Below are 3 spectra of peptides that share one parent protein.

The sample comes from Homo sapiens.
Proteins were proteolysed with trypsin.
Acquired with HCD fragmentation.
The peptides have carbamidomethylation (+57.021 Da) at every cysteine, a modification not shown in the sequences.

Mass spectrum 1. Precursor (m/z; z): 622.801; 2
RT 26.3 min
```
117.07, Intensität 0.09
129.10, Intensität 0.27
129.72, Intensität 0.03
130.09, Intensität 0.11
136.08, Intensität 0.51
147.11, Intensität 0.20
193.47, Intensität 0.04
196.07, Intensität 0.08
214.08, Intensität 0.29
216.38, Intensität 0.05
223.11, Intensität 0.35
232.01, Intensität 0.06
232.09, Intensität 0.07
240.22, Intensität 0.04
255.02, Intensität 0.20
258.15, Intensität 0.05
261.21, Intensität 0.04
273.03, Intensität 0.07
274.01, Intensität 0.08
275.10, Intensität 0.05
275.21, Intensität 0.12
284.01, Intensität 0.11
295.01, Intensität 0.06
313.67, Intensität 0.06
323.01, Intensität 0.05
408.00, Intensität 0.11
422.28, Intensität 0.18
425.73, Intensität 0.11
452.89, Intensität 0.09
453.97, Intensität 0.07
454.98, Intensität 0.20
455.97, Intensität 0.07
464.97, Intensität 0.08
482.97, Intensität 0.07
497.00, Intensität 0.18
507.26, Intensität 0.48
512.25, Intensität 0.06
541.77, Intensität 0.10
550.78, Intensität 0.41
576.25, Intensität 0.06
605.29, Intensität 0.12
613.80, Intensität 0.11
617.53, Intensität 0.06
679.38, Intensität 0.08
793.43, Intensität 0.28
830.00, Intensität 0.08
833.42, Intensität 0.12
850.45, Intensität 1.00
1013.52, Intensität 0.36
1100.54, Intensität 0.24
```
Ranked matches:
  GSSYGNQEFKK	very strong
Fragment assignments: 117.07 is a2, 129.10 is y1-H2O, 130.09 is y1-NH3, 136.08 is imm Y, 147.11 is y1, 214.08 is b3-H2O, 232.09 is b3, 275.21 is y2, 422.28 is y3, 425.73 is y7 2+, 507.26 is y8 2+, 541.77 is y9-H2O 2+, 550.78 is y9 2+, 613.80 is precursor-H2O 2+, 679.38 is y5, 793.43 is y6, 833.42 is y7-NH3, 850.45 is y7, 1013.52 is y8, 1100.54 is y9

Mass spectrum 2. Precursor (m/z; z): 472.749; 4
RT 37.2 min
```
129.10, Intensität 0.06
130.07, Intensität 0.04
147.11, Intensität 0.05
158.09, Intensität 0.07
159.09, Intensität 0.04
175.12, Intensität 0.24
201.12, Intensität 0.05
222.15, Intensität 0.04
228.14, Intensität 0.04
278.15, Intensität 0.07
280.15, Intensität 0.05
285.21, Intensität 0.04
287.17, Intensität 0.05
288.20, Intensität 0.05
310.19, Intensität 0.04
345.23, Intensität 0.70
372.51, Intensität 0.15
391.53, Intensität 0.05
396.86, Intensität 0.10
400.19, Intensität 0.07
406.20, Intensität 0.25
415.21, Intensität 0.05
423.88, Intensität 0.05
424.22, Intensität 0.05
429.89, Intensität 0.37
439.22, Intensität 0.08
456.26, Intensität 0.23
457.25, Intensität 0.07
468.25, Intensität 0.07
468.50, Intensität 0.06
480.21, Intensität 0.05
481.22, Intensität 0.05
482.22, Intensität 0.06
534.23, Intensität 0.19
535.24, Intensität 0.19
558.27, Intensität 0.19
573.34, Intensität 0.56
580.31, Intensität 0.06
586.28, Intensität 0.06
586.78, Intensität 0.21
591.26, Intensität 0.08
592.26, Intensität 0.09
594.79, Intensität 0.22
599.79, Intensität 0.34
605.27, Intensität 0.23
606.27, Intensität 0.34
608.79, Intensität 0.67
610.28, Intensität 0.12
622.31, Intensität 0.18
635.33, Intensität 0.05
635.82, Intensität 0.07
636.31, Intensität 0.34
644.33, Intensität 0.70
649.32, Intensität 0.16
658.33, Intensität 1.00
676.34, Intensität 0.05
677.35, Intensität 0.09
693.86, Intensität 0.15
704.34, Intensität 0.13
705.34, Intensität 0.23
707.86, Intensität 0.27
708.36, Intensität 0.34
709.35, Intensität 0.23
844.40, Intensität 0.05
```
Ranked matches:
  RKWEEDRDTVVEGLR	very strong
Fragment assignments: 158.09 is y1-NH3, 159.09 is imm W, 175.12 is y1, 201.12 is TV internal, 285.21 is b2, 287.17 is y5 2+, 288.20 is y2, 345.23 is y3, 372.51 is b8 3+, 406.20 is b9 3+, 439.22 is b10 3+, 456.26 is y4-H2O, 468.25 is precursor-H2O 4+, 468.50 is precursor-NH3 4+, 558.27 is b8 2+, 573.34 is y5, 580.31 is y10 2+, 599.79 is b9-H2O 2+, 608.79 is b9 2+, 635.82 is y11-H2O 2+, 636.31 is y11-NH3 2+, 649.32 is b10-H2O 2+, 658.33 is b10 2+, 707.86 is b11 2+, 709.35 is y12 2+, 844.40 is b6

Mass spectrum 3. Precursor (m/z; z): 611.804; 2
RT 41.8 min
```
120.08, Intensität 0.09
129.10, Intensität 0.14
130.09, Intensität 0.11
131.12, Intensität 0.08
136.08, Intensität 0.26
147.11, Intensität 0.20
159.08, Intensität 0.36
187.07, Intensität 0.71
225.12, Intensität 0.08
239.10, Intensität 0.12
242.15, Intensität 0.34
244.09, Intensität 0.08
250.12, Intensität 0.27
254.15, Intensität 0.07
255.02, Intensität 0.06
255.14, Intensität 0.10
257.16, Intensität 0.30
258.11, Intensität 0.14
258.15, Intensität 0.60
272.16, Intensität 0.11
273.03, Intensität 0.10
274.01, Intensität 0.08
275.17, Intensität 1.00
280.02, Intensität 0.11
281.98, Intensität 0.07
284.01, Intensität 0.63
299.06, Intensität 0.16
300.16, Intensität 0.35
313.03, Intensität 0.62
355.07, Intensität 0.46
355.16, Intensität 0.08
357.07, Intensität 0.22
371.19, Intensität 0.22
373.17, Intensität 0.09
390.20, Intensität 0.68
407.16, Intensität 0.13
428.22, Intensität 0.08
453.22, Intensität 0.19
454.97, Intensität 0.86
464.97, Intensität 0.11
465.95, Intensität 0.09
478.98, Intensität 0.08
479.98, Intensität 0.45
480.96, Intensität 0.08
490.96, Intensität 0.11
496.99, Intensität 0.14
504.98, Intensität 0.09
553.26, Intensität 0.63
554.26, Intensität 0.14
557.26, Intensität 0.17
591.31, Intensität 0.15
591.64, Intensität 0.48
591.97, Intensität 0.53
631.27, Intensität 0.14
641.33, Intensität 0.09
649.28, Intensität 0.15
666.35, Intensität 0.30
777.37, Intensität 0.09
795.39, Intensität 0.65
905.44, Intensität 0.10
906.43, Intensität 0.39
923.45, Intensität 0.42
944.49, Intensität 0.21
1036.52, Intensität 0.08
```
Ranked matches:
  DALQEIYN[Deamidated]QK	very strong
Fragment assignments: 129.10 is y1-H2O, 130.09 is y1-NH3, 136.08 is imm Y, 147.11 is y1, 159.08 is a2, 187.07 is b2, 242.15 is LQ internal, 244.09 is N[Deamidated]Q internal, 257.16 is y2-H2O, 258.11 is QE internal, 258.15 is y2-NH3, 272.16 is a3, 275.17 is y2, 300.16 is b3, 371.19 is LQE internal, 373.17 is y3-NH3, 390.20 is y3, 407.16 is YN[Deamidated]Q internal, 428.22 is b4, 453.22 is y7-H2O 2+, 553.26 is y4, 557.26 is b5, 666.35 is y5, 795.39 is y6, 905.44 is y7-H2O, 906.43 is y7-NH3, 923.45 is y7

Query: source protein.
1-acyl-sn-glycerol-3-phosphate acyltransferase gamma (AGPAT3, Q9NRZ7).

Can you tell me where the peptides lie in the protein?
RKWEEDRDTVVEGLR (146-160), DALQEIYNQK (282-291), GSSYGNQEFKK (364-374).

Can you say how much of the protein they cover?
10%, that is 36 of 376 residues.